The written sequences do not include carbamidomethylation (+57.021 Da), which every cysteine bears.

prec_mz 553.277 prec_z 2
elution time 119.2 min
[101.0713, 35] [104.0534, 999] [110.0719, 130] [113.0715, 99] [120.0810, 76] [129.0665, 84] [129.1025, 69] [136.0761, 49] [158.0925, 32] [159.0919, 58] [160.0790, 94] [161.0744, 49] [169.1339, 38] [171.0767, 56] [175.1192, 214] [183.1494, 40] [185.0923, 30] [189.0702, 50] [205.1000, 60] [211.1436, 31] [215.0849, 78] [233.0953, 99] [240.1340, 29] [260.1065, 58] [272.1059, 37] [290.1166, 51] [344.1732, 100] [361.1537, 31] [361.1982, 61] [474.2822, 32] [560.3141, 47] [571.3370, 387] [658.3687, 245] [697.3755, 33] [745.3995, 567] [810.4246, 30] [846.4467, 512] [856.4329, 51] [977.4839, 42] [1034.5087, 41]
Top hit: AGMTSSPLWR 99%
Mods: none
Chemical formula: C48H76N14O14S
Calculated monoisotopic mass: 1104.5386 Da
Explained intensity: 83%
Bonds covered: 9 of 9
Source protein: Large ribosomal subunit protein uL4 (rplD, Q7WRC4)
Position in protein: 73-82
Protein's organism: Bordetella bronchiseptica
Residues whose order the peaks leave open: none
Fragment assignments:
101.0713	a2
104.0534	M immonium
129.0665	b2
158.0925	y1-NH3
159.0919	W immonium
161.0744	int GM-CO
175.1192	y1
183.1494	int PL-CO
185.0923	int SP
189.0702	int GM
205.1000	int MT-CO
211.1436	int PL
215.0849	int MT-H2O
233.0953	int MT
260.1065	b3
272.1059	int GMT-H2O
290.1166	int GMT
344.1732	y2-NH3
361.1537	b4
361.1982	y2
474.2822	y3
571.3370	y4
658.3687	y5
745.3995	y6
846.4467	y7
977.4839	y8
1034.5087	y9

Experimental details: Taxon: Bordetella bronchiseptica. Sample details: material: cells; medium: Stainer-Scholte medium. Cleavage enzyme: trypsin. Note that the instrument was Q Exactive.